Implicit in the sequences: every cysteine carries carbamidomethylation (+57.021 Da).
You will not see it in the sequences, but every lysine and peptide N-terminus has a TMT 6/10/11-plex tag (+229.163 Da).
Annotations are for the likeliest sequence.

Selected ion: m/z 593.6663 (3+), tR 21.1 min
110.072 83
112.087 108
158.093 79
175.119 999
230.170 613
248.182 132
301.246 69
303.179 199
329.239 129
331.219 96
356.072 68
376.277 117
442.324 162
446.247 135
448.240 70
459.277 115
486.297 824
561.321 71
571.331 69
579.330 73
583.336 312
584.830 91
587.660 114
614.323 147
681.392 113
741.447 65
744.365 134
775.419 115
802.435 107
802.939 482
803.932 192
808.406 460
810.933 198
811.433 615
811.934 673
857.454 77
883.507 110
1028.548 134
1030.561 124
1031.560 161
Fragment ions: 175.119 y1 +R | 614.323 y5 | 486.297 y6++ +K | 331.219 b1 +T | 459.277 b2 +Q | 808.406 b5 +FSD | 583.336 b6++ +K | 681.392 b8++ +PV | 802.939 b10++ +QD | 158.093 y1-NH3 | 587.660 precursor-H2O+++ | 112.087 R-NH3 immonium | 230.170 whole tag
Candidate peptides:
  TQFSDKPVQDR | firm
Mods: only the fixed ones | Chemical formula: C72[13C]8H129N19[15N]2O24 | Calculated monoisotopic mass: 1777.9728 Da | Mass error: +2.4 ppm | Intensity explained: 52% | Bond coverage: 6 of 10 | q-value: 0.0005 | Protein's organism: Rattus norvegicus | Measured neutral mass: 1777.977 Da

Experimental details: Source species: Rattus norvegicus. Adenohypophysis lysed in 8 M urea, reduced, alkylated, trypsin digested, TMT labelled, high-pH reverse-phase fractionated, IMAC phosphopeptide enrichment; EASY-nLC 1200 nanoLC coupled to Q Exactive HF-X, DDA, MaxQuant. Conditions of this sample: material: adenohypophysis; multiplexed conditions: negative control and GnRH (gonadorelin) treated. The digestion used trypsin. Note that fragmentation was by HCD.